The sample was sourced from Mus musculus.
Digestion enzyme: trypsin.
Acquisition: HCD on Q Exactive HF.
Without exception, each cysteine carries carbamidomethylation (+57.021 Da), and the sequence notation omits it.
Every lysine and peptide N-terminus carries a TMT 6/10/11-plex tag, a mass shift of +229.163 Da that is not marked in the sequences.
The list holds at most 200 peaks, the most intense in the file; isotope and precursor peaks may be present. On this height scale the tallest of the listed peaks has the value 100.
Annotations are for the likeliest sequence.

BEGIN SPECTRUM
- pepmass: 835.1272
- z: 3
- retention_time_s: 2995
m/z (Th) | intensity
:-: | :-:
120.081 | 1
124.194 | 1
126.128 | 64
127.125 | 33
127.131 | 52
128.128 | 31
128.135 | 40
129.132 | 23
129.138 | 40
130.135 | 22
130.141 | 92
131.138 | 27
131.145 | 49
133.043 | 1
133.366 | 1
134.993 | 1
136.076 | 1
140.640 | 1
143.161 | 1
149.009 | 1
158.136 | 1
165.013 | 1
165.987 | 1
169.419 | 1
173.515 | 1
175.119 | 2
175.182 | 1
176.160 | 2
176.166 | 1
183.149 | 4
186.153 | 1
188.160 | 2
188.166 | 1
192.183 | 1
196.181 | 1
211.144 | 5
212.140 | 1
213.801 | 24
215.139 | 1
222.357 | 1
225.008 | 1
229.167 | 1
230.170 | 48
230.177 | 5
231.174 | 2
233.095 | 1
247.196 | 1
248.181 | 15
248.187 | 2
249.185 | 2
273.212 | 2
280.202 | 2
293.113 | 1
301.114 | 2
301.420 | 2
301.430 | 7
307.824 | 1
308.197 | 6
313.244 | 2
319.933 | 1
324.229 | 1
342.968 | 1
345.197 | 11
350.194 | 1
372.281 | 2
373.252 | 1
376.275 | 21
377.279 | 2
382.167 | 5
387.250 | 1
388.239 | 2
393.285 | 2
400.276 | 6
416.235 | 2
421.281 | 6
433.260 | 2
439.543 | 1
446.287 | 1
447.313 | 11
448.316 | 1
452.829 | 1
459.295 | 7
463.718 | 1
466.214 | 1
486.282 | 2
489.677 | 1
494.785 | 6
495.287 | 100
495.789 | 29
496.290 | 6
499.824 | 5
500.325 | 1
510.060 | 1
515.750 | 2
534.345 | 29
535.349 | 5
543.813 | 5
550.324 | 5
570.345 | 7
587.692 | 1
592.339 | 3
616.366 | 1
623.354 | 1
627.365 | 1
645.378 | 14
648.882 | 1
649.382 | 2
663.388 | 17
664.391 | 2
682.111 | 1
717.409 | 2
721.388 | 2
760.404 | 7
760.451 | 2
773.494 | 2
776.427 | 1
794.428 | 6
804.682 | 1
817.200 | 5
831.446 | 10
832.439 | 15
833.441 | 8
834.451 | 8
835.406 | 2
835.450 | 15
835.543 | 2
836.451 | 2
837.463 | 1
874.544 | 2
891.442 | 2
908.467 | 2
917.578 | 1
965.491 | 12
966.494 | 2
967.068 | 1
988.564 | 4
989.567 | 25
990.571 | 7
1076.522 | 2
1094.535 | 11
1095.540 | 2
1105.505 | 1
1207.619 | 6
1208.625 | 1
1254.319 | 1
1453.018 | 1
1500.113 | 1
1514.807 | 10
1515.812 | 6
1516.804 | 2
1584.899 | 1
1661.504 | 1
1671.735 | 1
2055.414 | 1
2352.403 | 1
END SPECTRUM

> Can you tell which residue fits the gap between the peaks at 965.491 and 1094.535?
Gap: 129.044 | Match: glutamate (E) | Residue mass: 129.043

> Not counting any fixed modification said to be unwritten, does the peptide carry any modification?
No, there is none to report.

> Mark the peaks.
376.275 y1 +K, 447.313 y2 +A, 534.345 y3 +S, 663.388 y4 +E, 794.428 y5 +M, 908.467 y6 +N, 965.491 y7 +G, 1094.535 y8 +E, 1207.619 y9 +I, 1514.807 y12 +PPI, 345.197 b1 +D, 416.235 b2 +A, 773.494 b3 +K, 387.250 b3++, 874.544 b4 +T, 989.567 b5 +D, 495.287 b5++, 543.813 b6++ +P, 592.339 b7++ +P, 648.882 b8++ +I, 645.378 y4-H2O, 891.442 y6-NH3, 1076.522 y8-H2O, 486.282 b5-H2O++, 388.239 a2, 183.149 internal-PI-CO, 211.144 internal-PI, 301.114 internal-EGN, 308.197 internal-PPI, 324.229 internal-PII, 421.281 internal-PPII, 550.324 internal-PPIIE, 230.170 intact tag, 126.128 tag reporter, 127.125 tag reporter, 127.131 tag reporter, 128.128 tag reporter, 128.135 tag reporter, 129.132 tag reporter, 129.138 tag reporter, 130.135 tag reporter, 130.141 tag reporter, 131.138 tag reporter, 131.145 tag reporter, 231.174 intact tag isotope, 377.279 y1 isotope, 448.316 y2 isotope, 495.789 b5++ isotope, 496.290 b5++ 2nd isotope, 535.349 y3 isotope, 649.382 b8++ isotope, 664.391 y4 isotope, 966.494 y7 isotope, 990.571 b5 isotope, 1095.540 y8 isotope, 1208.625 y9 isotope, 1515.812 y12 isotope, 1516.804 y12 2nd isotope

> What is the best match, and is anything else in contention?
DAKTDPPIIEGNMESAK
Match confidence: 99%
Other contenders: none in contention

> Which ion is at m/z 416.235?
The peak at m/z 416.235 is assigned to b2, which represents the first 2 residues (DA), charge 1+.

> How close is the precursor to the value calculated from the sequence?
Taking 835.1276 as the calculated m/z, the error equals -0.4 ppm.

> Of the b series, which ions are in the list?
b1, b2, b3, b4, b5, b6, b7 and b8.

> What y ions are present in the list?
y1, y2, y3, y4, y5, y6, y7, y8, y9 and y12.